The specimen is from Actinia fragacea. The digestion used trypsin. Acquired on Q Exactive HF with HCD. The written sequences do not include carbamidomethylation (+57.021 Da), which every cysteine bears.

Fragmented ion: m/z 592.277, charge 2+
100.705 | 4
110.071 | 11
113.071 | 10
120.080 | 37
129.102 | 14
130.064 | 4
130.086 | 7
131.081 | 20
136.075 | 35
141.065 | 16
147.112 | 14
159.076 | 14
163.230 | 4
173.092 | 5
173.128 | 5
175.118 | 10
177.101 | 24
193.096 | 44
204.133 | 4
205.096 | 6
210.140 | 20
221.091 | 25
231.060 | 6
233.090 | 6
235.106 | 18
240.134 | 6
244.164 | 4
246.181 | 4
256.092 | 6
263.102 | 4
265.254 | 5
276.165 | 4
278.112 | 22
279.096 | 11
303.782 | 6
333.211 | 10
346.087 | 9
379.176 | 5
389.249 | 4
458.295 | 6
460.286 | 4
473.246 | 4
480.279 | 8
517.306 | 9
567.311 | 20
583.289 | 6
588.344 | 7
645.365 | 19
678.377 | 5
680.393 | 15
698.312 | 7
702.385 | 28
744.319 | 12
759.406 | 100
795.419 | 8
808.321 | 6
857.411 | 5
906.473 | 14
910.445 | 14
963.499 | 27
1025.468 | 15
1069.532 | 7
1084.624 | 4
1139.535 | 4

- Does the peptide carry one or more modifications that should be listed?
  The answer is no.

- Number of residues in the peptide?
  11 amino acid residues.

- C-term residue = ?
  Lysine (K)

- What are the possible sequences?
  GTDDDISFSVK
P(correct): 99%

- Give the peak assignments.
  120.08 is imm(F); 129.10 is y1-H2O; 130.09 is y1-NH3; 131.08 is a2; 141.07 is b2-H2O; 147.11 is y1; 159.08 is b2; 246.18 is y2; 256.09 is b3-H2O; 333.21 is y3; 346.09 is internal-DDD; 480.28 is y4; 567.31 is y5; 680.39 is y6; 795.42 is y7; 910.45 is y8; 1025.47 is y9